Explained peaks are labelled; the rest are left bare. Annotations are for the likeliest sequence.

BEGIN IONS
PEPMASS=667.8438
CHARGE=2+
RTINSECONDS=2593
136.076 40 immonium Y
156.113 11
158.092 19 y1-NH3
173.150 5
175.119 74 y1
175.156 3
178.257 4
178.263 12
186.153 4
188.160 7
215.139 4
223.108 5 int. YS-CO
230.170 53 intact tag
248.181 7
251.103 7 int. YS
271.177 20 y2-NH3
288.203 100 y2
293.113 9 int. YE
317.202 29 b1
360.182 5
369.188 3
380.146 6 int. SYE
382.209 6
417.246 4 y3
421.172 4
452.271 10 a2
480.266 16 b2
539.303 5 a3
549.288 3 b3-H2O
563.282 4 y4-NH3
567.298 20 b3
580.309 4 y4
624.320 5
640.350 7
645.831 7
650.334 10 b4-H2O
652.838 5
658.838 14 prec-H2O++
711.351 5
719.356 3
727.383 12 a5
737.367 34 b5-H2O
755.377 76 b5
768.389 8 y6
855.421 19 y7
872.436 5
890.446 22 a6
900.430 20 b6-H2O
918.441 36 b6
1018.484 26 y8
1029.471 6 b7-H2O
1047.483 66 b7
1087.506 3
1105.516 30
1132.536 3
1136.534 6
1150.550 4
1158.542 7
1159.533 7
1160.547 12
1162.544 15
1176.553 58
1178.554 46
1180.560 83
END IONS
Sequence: (+229.16)-SYSTSYELR
Est. probability: 0.99
Formula: C56[13C]4H92N13[15N]O20
Calculated mass: 1333.6717 Da
Mass error: +1.0 ppm
Intensity explained: 67%
Neutral mass: 1333.673 Da

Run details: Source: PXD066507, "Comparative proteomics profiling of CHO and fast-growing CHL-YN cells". Sample organism: Cricetulus griseus. Conditions of this sample: tmt channels: CHO-K1-IgG cells, CHL-YN-IgG cells, lung tissue (triplicates); fraction: 23. For digestion, trypsin was used. The measurements used Orbitrap Fusion Lumos as the mass spectrometer and HCD for fragmentation.